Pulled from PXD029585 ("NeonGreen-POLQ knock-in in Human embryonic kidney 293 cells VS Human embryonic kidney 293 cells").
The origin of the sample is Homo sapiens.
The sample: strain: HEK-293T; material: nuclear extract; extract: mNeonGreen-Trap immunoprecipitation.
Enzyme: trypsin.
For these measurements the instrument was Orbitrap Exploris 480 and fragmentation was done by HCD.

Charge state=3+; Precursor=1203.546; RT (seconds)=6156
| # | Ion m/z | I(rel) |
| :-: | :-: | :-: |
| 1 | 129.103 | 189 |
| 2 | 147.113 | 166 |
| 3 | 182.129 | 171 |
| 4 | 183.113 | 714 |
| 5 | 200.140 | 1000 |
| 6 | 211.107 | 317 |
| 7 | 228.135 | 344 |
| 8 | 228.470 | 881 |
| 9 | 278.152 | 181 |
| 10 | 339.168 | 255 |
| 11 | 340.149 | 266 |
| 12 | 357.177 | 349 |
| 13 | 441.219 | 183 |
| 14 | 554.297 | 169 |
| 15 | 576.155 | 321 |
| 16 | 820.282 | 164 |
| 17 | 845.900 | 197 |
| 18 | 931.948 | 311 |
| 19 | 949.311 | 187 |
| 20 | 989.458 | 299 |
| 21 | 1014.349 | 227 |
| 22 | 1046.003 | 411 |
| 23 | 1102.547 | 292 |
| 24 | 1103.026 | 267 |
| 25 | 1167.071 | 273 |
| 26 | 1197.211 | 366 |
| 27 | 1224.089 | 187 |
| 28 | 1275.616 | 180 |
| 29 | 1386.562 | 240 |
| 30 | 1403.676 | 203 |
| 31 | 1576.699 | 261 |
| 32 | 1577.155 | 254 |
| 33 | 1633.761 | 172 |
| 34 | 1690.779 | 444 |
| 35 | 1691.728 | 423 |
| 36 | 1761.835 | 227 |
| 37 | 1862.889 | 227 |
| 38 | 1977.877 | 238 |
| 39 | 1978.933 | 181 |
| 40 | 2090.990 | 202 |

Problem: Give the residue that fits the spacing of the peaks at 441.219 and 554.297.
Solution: Here the gap is 113.078, a match for leucine or isoleucine (L/I) with its residue mass of 113.084.

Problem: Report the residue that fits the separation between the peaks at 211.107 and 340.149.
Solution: A gap of 129.042 fits glutamate (E), residue mass 129.043.

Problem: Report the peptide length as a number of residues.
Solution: Peptide length = 31 residues.

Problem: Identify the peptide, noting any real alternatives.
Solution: [Gln->pyro-Glu]-QVEVDCQQCM[Oxidation]LEILDTAGTEQFTAMRDLYMK [99%]

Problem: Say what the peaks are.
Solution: a2 = 183.11 | y14 = 1690.78 | y18^2 = 1046.00 | b2 = 211.11 | y16^2 = 931.95 | y17^2 = 989.46 | y19^2 = 1102.55 | y20^2 = 1167.07 | b3 = 340.15 | y27-H2O^2 = 1576.70 | y17 = 1977.88 | y15 = 1761.84 | y16 = 1862.89 | y11 = 1403.68 | y18 = 2090.99 | y14^2 = 845.90 | y1-H2O = 129.10 | y3 = 441.22 | y2 = 278.15 | y10 = 1275.62 | y13 = 1633.76 | y4 = 554.30 | y1 = 147.11

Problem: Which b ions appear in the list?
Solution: b2 and b3.

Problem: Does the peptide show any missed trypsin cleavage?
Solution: 1 missed, following R26.

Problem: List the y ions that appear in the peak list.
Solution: y1, y2, y3, y4, y10, y11, y13, y14, y15, y16, y17, y18, y19 and y20.